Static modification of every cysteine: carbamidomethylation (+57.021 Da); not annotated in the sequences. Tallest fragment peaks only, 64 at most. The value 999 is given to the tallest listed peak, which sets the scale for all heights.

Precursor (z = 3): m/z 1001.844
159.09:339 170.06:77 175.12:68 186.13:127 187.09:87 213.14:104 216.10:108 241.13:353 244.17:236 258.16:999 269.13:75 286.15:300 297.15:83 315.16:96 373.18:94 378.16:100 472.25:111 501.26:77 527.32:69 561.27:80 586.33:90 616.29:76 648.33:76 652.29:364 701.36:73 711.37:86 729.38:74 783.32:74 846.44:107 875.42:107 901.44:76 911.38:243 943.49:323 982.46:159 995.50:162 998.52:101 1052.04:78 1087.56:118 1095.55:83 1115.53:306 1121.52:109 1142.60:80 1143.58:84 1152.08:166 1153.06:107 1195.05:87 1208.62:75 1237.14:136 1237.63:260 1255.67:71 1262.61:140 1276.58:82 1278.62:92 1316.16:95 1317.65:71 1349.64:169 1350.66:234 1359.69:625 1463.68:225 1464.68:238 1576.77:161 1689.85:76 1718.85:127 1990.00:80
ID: WVSGTGIEAIGDKLLNSFDGPPTFEQPK
Confidence: very high
Molecular formula: C137H207N33O43; Intensity explained: 61%; Bonds covered: 19 of 27; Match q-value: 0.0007; Precursor neutral mass: 3002.510 Da
Marked peaks: 244.17 is y2, 501.26 is y4, 648.33 is y5, 846.44 is y7, 943.49 is y8, 472.25 is y8++, 1115.53 is y10, 1262.61 is y11, 1349.64 is y12, 1463.68 is y13, 1576.77 is y14, 1689.85 is y15, 1990.00 is y18, 995.50 is y18++, 1052.04 is y19++, 1087.56 is y20++, 1152.08 is y21++, 1208.62 is y22++, 1237.14 is y23++, 1316.16 is y25++, 1359.69 is y26++, 286.15 is b2, 373.18 is b3, 701.36 is b7, 901.44 is b9, 258.16 is a2, 216.10 is internal-GTG, 297.15 is internal-LNS-H2O, 315.16 is internal-LNS, 378.16 is internal-TFE, 159.09 is immonium W, 1464.68 is y13 13C

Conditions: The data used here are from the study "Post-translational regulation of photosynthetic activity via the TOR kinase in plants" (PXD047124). Sample from Nicotiana benthamiana. Conditions of this sample: material: leaf; treatment: AZD-8055 (TOR inhibitor); dose: 10 µM. The proteins had been digested by trypsin. MS instrument: Q Exactive | fragmentation: HCD.